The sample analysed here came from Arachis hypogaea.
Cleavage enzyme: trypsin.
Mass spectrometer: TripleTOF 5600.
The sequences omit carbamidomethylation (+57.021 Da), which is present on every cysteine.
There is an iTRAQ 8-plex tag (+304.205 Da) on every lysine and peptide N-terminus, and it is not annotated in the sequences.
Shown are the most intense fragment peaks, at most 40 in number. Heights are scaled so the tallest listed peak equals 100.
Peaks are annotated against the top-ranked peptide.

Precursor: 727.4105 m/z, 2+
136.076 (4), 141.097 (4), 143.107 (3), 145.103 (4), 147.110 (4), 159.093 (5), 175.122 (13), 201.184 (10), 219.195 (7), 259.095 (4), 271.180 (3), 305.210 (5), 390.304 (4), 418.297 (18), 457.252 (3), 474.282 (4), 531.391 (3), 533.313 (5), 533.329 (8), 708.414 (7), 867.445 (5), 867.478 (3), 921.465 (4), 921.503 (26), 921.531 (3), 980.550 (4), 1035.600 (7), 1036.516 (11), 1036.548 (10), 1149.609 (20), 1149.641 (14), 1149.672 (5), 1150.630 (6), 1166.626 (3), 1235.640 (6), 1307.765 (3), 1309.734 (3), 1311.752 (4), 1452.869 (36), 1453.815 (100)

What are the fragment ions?
175.122: y1+ +R; 474.282: y3+ +WL; 921.503: y7+; 1036.516: y8+ +N[+0.9840]; 418.297: b1+ +I; 533.329: b2+ +N[+0.9840]; 867.445: b5+ +NYG; 980.550: b6+ +I; 1166.626: b7+ +W; 271.180: y2-NH3+; 457.252: y3-NH3+; 1149.609: b7-NH3+; 390.304: a1+; 1453.815: precursor+; 136.076: immonium Y; 159.093: immonium W

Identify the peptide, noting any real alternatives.
IN[+0.9840]NYGIWLR
Estimated confidence: 0.99
Close rivals: -

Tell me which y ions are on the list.
y1, y3, y7 and y8.